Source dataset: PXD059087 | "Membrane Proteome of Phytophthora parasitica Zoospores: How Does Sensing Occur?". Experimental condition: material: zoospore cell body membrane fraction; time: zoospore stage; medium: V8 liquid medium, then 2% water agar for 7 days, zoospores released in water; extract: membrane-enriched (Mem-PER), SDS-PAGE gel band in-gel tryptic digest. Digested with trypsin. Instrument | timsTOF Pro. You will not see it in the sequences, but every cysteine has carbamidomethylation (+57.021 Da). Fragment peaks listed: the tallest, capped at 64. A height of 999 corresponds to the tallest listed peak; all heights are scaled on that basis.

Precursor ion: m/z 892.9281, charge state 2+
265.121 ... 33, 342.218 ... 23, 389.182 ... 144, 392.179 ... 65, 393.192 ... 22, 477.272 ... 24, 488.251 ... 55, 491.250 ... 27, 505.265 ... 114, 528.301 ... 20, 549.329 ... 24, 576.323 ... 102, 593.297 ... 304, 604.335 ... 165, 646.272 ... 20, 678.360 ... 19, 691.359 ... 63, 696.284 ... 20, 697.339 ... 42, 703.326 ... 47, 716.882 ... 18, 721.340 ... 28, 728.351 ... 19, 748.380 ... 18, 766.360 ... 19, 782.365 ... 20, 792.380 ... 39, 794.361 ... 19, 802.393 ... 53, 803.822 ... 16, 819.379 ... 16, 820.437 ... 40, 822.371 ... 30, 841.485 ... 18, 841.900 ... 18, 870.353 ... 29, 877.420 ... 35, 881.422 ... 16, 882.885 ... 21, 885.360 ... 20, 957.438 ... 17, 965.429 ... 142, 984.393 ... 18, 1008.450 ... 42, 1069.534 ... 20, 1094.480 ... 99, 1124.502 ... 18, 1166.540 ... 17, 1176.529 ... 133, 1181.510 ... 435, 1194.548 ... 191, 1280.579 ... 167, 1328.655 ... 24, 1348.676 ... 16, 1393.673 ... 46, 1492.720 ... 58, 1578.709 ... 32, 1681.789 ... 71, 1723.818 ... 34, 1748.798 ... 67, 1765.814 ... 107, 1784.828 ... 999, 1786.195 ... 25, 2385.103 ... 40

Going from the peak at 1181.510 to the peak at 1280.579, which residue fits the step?
Between the peaks lies a gap of 99.069, matching valine (V), for which the residue mass is 99.068.

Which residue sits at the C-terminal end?
R (arginine).

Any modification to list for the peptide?
No, there is none to report.

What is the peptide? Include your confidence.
{"YEVLVSEGDDEGVAFR": "near certain"}

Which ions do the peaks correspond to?
678.360  y6
965.429  y9
1094.480  y10
1181.510  y11
1280.579  y12
1393.673  y13
697.339  y13++
1492.720  y14
392.179  b3
505.265  b4
604.335  b5
691.359  b6
877.420  b8
802.393  b7-H2O
265.121  a2
477.272  a4
1784.828  p

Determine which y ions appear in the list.
y6, y9, y10, y11, y12, y13 and y14.